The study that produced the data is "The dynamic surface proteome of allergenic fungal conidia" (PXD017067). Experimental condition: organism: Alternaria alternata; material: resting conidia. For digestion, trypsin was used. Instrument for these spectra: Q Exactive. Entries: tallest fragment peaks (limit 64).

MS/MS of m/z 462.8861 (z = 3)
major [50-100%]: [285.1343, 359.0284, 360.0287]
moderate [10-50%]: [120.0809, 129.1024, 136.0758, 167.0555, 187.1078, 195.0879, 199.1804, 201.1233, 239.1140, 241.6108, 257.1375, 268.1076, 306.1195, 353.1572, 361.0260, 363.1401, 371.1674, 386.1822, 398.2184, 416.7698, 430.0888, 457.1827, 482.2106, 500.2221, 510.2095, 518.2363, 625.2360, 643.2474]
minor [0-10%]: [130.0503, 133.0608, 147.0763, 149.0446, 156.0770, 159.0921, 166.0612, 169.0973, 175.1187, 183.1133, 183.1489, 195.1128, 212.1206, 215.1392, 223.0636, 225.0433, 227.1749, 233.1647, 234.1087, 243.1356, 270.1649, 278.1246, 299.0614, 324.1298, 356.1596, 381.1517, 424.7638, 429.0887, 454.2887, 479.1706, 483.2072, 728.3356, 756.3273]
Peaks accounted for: 133.0608 y1 +N, 234.1087 y2 +T, 371.1674 y3 +H, 518.2363 y4 +F, 324.1298 b3 +EGH, 381.1517 b4 +G, 643.2474 b6 +FD, 756.3273 b7 +L, 353.1572 y3-H2O, 500.2221 y4-H2O, 306.1195 b3-H2O, 363.1401 b4-H2O, 510.2095 b5-H2O, 625.2360 b6-H2O, 728.3356 a7, 386.1822 internal FHT, 398.2184 internal LFH, 457.1827 internal HGFD, 120.0809 immonium F
Candidates:
- EGHGFDLLFHTN (0.99)
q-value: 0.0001; From protein: Bli-3 protein (AA0117_g9998, A0A177D6B6); Residues: 67-78; Neutral mass: 1385.636 Da; Specificity: one end was not made by the enzyme; Residues the ladder does not order: E1-H3, F5-D6